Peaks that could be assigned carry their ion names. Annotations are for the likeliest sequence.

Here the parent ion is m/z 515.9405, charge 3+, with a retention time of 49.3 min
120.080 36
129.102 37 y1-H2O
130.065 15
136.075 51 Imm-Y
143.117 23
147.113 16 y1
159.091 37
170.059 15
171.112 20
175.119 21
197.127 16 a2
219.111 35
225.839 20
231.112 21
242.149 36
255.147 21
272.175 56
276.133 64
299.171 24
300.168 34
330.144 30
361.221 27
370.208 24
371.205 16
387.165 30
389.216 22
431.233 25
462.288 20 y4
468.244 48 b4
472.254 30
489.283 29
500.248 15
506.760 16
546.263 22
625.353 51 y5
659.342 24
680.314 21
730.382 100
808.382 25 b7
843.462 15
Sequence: [-18.0106]-ELKDPDQLYTTLK, 70%

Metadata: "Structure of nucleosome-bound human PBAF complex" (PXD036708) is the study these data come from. Source species: Homo sapiens. The sample: strain: Expi293F; material: purified recombinant PBAF complex bound to acetylated nucleosome; treatment: DSS cross-linking with ADP-BeF3. Protease used: trypsin. The instrument was Q Exactive, and the fragmentation method was HCD.